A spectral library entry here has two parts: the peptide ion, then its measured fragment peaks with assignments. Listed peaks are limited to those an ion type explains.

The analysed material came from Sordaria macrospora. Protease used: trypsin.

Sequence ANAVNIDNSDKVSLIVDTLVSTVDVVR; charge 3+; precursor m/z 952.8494
mz:201.121 ab:13 int(SL), mz:213.160 ab:14 int(IV)
mz:217.081 ab:25 int(DT), mz:228.133 ab:13 int(NI)
mz:257.124 ab:209 b3, mz:274.187 ab:44 y2
mz:285.155 ab:19 int(NAV), mz:298.140 ab:23 int(VDT-H2O)
mz:316.151 ab:42 int(VDT), mz:328.196 ab:57 a4
mz:330.164 ab:15 int(DTL), mz:356.192 ab:68 b4
mz:373.256 ab:129 y3, mz:429.232 ab:21 y8-NH3++
mz:453.208 ab:33 b5-NH3, mz:470.235 ab:17 b5
mz:488.283 ab:100 y4, mz:555.324 ab:16 a6
mz:566.293 ab:55 b6-NH3, mz:583.317 ab:64 b6
mz:587.350 ab:121 y5, mz:656.318 ab:16 b13-NH3++
mz:688.398 ab:260 y6, mz:775.430 ab:779 y7
mz:874.497 ab:1000 y8, mz:987.579 ab:243 y9
mz:1014.441 ab:16 b10, mz:1088.631 ab:220 y10
mz:1186.611 ab:42 y11-NH3, mz:1203.661 ab:480 y11
mz:1241.600 ab:25 b12, mz:1302.724 ab:309 y12
mz:1311.608 ab:17 b13-NH3, mz:1328.630 ab:24 b13
mz:1415.792 ab:68 y13, mz:1424.708 ab:32 b14-NH3
mz:1441.736 ab:92 b14, mz:1554.794 ab:83 b15
mz:1615.912 ab:35 y15, mz:1616.915 ab:50 y15 13C
Estimated probability: 0.99

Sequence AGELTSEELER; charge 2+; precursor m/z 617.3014
mz:86.096 ab:97 Imm-L/I, mz:101.071 ab:38 a2
mz:102.055 ab:168 Imm-E, mz:129.066 ab:227 b2
mz:175.119 ab:84 y1, mz:187.071 ab:99 int(GE)
mz:187.144 ab:15 int(LT-CO), mz:197.128 ab:51 int(LT-H2O)
mz:215.139 ab:78 int(LT), mz:230.113 ab:52 a3
mz:243.134 ab:89 int(EL), mz:258.108 ab:442 b3
mz:300.156 ab:66 int(GEL), mz:304.161 ab:42 y2
mz:343.195 ab:54 a4, mz:371.191 ab:43 b4
mz:417.245 ab:72 y3, mz:454.229 ab:17 b5-H2O
mz:472.244 ab:17 b5, mz:479.742 ab:15 y8-H2O++
mz:546.286 ab:120 y4, mz:608.295 ab:16 parent-H2O++
mz:675.331 ab:168 y5, mz:744.353 ab:14 y6-H2O
mz:762.362 ab:631 y6, mz:845.392 ab:53 y7-H2O
mz:863.409 ab:1000 y7, mz:958.480 ab:34 y8-H2O
mz:976.496 ab:266 y8, mz:1105.534 ab:13 y9
Estimated probability: 0.99

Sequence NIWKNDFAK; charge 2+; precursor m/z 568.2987
mz:84.081 ab:99 Imm-K-NH3, mz:86.097 ab:210 Imm-L/I
mz:87.056 ab:18 a1, mz:88.040 ab:22 Imm-D
mz:120.081 ab:47 Imm-F, mz:129.102 ab:149 y1-H2O
mz:130.086 ab:84 y1-NH3, mz:147.113 ab:171 y1
mz:159.092 ab:189 Imm-W, mz:200.139 ab:1000 a2
mz:218.150 ab:88 y2, mz:228.134 ab:215 b2
mz:230.077 ab:12 int(ND), mz:315.182 ab:47 int(WK)
mz:358.171 ab:14 int(KND), mz:365.218 ab:122 y3
mz:377.146 ab:33 int(NDF), mz:414.213 ab:42 b3
mz:429.225 ab:13 int(WKN), mz:448.181 ab:31 int(NDFA)
mz:454.733 ab:118 y7++, mz:480.247 ab:39 y4
mz:505.240 ab:16 int(KNDF), mz:511.275 ab:29 y8++
mz:544.249 ab:50 int(WKND), mz:559.782 ab:64 parent-NH3++
mz:576.276 ab:46 y5-H2O, mz:594.288 ab:232 y5
mz:704.366 ab:12 y6-H2O, mz:722.383 ab:311 y6
mz:771.378 ab:61 b6, mz:891.428 ab:47 y7-NH3
mz:908.460 ab:696 y7
Estimated probability: 0.99